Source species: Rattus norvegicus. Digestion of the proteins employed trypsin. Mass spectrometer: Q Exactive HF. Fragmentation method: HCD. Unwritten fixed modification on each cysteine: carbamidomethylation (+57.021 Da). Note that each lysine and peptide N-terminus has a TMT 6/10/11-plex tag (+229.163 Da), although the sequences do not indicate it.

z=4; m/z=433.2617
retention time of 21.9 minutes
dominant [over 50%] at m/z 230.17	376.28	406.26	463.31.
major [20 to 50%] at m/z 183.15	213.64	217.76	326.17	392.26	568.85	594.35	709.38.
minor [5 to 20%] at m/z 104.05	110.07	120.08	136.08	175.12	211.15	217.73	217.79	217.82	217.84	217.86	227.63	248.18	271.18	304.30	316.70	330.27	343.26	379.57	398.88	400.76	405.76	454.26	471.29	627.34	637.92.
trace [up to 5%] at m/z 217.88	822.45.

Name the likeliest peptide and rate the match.
SHKPLDMSK - high

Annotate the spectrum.
104.05 imm. M | 110.07 imm. H | 183.15 int. PL-CO | 211.15 int. PL | 227.63 b2 2+ | 230.17 whole tag | 271.18 b3 3+ | 326.17 int. PLD | 376.28 y1 | 379.57 b6 3+ | 406.26 b3 2+ | 454.26 b2 | 463.31 y2 | 568.85 b6 2+ | 594.35 y3 | 709.38 y4

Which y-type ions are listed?
y1, y2, y3 and y4.